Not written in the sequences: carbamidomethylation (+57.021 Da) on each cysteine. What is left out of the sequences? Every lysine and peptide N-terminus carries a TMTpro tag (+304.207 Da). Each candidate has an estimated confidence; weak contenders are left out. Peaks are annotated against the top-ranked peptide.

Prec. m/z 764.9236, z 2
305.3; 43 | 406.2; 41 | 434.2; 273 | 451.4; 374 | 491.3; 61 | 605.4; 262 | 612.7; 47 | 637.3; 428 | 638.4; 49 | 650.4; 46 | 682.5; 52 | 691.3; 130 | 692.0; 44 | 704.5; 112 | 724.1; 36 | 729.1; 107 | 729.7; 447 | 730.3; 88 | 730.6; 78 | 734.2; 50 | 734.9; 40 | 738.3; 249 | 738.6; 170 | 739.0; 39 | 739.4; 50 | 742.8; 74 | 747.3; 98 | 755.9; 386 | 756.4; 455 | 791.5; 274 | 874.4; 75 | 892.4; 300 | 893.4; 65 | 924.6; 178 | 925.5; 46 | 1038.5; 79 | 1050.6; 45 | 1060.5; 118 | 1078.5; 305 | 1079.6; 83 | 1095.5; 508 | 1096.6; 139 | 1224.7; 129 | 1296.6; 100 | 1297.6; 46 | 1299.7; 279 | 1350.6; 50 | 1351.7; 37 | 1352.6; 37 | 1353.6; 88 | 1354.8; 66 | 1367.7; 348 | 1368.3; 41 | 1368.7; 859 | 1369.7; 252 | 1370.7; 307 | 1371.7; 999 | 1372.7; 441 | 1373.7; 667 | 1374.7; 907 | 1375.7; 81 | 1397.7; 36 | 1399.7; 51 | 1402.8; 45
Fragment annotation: 451.4 = y1; 637.3 = y2; 738.3 = y3; 924.6 = y4; 1038.5 = y5; 1095.5 = y6; 434.2 = b1; 491.3 = b2; 605.4 = b3; 791.5 = b4; 892.4 = b5; 1078.5 = b6; 874.4 = b5-H2O; 1060.5 = b6-H2O; 406.2 = a1; 1050.6 = a6; 755.9 = prec-H2O++; 638.4 = y2 13C; 893.4 = b5 13C; 925.5 = y4 13C; 1079.6 = b6 13C; 1096.6 = y6 13C
Leading candidate: EGNWTWK
Certainty: 99%
Competing matches: none
Modified residues: only the fixed ones; Mass error: -0.3 ppm; Matched intensity: 35%; Backbone bonds with an ion: 6 of 6; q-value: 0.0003; Protein match: Serine protease (KY5_5120, A0A291QF06); Measured neutral mass: 1527.833 Da; Order not shown by the fragments: none

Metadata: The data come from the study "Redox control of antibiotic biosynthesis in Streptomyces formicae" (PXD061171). This sample is of Streptomyces formicae origin. Sample conditions: material: whole-cell biomass; medium: SFM agar; time: 5 days growth. Proteolysis: trypsin. Instrument used: Orbitrap Eclipse. Fragmentation used: CID. MS2 resolution: low (0.5 m/z tolerance).